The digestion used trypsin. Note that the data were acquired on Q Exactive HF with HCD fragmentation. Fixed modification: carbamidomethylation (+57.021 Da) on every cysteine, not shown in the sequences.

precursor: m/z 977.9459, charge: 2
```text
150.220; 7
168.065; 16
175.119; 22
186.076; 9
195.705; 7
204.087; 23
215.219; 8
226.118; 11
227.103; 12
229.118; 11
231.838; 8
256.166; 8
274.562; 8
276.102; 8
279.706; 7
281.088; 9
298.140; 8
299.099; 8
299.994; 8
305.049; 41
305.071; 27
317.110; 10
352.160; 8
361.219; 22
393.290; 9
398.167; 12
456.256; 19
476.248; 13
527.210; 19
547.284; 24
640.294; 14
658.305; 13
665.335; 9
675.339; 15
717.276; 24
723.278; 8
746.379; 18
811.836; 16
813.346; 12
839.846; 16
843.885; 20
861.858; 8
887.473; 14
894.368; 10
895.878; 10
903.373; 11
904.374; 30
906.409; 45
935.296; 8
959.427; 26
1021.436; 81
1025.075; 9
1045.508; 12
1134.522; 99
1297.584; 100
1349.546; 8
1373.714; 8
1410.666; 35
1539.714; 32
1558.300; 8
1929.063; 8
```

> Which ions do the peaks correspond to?
175.119	y1 +R
361.219	y3 +SV
476.248	y4 +D
547.284	y5 +A
675.339	y6 +Q
746.379	y7 +A
906.409	y8 +C
1021.436	y9 +D
1134.522	y10 +L
1297.584	y11 +Y
1410.666	y12 +L
1539.714	y13 +E
317.110	b4
658.305	b7 +VEL
299.099	b4-18
398.167	b5-18
527.210	b6-18
640.294	b7-18
229.118	int VE

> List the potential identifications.
1. GDGSVELYLDCAQADSVR (confidence 0.99)